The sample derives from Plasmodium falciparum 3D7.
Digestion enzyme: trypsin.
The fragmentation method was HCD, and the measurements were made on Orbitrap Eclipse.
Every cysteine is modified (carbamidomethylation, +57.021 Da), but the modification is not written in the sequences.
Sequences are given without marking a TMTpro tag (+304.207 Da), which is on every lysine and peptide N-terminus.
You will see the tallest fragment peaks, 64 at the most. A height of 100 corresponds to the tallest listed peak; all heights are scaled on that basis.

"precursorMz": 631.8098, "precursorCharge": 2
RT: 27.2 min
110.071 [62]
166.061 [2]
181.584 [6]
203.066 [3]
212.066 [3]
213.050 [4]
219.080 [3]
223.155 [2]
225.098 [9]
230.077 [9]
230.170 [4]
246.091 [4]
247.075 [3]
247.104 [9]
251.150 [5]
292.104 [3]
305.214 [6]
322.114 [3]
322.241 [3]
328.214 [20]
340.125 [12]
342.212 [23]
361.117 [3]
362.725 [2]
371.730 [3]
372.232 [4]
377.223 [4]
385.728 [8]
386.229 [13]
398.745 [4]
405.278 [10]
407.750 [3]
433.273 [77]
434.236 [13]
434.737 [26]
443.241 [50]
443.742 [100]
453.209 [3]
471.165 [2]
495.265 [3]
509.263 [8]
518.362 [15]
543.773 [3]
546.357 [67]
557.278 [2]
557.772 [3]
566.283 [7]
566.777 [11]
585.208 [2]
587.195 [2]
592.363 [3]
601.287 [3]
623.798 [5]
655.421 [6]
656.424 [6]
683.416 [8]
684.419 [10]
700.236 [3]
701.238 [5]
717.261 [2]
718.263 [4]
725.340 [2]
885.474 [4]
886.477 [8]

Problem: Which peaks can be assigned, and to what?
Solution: 110.071 -> immonium H; 203.066 -> internal-SD; 219.080 -> internal-DM-CO; 223.155 -> internal-IH-CO; 225.098 -> internal-HS; 230.077 -> y2-NH3; 246.091 -> internal-MN; 247.075 -> internal-DM; 247.104 -> y2; 251.150 -> internal-IH; 305.214 -> cleaved tag; 322.114 -> internal-HSD-H2O; 340.125 -> internal-HSD; 361.117 -> y3-NH3; 385.728 -> b4^2; 405.278 -> a1; 433.273 -> b1; 434.236 -> b5-H2O^2; 443.241 -> b5^2; 453.209 -> internal-IHSD; 471.165 -> internal-HSDM; 518.362 -> a2; 546.357 -> b2; 655.421 -> a3; 683.416 -> b3; 700.236 -> y6-NH3; 717.261 -> y6; 885.474 -> b5

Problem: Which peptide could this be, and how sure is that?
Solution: QIHSDMNN - high, 98%

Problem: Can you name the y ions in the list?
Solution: y2 and y6.

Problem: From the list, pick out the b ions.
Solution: b1, b2, b3, b4 and b5.

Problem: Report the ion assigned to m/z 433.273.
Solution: What appears at m/z 433.273 is b1, namely the first residue (Q), charge 1+.

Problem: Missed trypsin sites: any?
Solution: No missed cleavages.